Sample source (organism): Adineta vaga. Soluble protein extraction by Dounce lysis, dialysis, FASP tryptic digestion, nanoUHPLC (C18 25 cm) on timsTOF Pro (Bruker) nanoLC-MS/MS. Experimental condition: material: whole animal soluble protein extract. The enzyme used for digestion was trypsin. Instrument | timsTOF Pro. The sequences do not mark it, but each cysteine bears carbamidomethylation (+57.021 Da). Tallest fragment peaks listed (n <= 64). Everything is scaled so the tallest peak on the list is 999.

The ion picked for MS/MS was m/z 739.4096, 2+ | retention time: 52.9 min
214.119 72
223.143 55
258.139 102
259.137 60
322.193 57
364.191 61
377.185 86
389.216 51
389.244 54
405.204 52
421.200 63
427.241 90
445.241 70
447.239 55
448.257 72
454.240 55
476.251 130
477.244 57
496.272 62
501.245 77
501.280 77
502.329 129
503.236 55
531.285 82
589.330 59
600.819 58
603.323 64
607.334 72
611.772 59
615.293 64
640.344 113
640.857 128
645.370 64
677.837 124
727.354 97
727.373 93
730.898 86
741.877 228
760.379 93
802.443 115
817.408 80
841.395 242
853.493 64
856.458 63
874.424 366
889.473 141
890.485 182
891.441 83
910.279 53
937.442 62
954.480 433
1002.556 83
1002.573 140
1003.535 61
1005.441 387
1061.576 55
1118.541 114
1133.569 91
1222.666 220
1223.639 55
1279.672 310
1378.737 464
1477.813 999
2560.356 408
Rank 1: VVGGYISHYLLEK
Chance of being right: 99%
Formula: C70H108N16O19 | Monoisotopic mass: 1476.7977 Da | Error: +4.7 ppm | Share of listed intensity explained: 40% | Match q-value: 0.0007 | Precursor neutral mass: 1476.805 Da
Fragment matches: 1477.813 -> parent, 1378.737 -> y12, 1279.672 -> y11, 1222.666 -> y10, 889.473 -> y7, 476.251 -> b5, 502.329 -> y4, 802.443 -> y6, 640.344 -> y11²⁺, 377.185 -> int. VGGY, 730.898 -> parent-NH3²⁺, 1002.556 -> y8, 501.245 -> int. YISH, 214.119 -> int. VGG, 448.257 -> a5, 445.241 -> y7²⁺, 603.323 -> y10-NH3²⁺, 589.330 -> b6, 389.244 -> y3